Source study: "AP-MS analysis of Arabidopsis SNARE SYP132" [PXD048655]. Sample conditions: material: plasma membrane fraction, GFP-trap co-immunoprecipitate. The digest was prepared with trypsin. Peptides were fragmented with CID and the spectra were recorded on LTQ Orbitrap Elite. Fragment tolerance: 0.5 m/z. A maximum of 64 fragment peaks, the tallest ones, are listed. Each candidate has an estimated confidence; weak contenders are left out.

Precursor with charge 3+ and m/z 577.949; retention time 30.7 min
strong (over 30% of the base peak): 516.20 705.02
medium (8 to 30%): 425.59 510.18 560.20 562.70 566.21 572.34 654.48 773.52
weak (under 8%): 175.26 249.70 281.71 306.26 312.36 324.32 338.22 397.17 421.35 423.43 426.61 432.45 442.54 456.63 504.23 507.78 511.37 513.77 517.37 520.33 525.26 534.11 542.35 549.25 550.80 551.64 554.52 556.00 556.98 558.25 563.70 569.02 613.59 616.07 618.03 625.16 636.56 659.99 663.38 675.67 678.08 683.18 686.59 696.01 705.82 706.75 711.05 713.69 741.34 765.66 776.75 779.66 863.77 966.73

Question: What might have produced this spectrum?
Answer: SVHC(+57.02)EQQSTIHLHR - firm

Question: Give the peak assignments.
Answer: 175.26 y1 | 312.36 y2 | 425.59 y3 | 562.70 y4 | 675.67 y5 | 776.75 y6 | 863.77 y7 | 560.20 y9++ | 625.16 y10++ | 705.02 y11++ | 773.52 y12++ | 516.20 y12+++ | 324.32 b3 | 654.48 b11++ | 711.05 b12++ | 779.66 b13++ | 510.18 y12-H2O+++ | 572.34 p-H2O+++ | 426.61 y3 isotope | 563.70 y4 isotope

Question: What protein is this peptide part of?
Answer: Ribulose-5-phosphate-3-epimerase, chloroplastic (RPE, Q9SAU2), residues 143 to 156; number of other genes with the same peptide: 1.